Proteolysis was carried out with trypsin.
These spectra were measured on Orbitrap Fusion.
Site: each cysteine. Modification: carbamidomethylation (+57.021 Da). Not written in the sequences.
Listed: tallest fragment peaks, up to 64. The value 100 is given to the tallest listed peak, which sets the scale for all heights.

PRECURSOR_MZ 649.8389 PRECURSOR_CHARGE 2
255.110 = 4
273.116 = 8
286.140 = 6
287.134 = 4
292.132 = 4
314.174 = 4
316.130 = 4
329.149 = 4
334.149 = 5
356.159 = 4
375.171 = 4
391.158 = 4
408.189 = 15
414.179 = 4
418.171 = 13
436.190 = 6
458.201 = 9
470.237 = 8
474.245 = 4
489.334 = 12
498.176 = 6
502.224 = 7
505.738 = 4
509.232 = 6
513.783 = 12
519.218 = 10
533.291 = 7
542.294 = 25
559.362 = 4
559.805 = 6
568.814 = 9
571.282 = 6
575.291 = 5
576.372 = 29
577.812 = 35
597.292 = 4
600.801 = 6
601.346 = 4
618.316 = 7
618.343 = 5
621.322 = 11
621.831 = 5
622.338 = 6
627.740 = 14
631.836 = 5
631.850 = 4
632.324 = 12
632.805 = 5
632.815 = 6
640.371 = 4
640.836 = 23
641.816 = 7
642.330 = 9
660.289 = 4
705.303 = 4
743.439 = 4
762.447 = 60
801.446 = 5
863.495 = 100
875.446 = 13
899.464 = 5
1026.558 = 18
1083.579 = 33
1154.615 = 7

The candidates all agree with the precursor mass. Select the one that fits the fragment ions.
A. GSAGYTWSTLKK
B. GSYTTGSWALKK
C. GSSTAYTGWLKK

A - GSAGYTWSTLKK. The number of matched b and y ions is 12 for A, 3 for B and 3 for C.

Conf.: confident, 99%
Matched peaks: 489.334 y4, 576.372 y5, 762.447 y6, 863.495 y7, 1026.558 y8, 513.783 y8^2, 1083.579 y9, 542.294 y9^2, 1154.615 y10, 577.812 y10^2, 621.322 y11^2, 273.116 b4, 533.291 y9-H2O^2, 255.110 b4-H2O, 418.171 b5-H2O, 519.218 b6-H2O, 705.303 b7-H2O, 640.836 precursor-H2O^2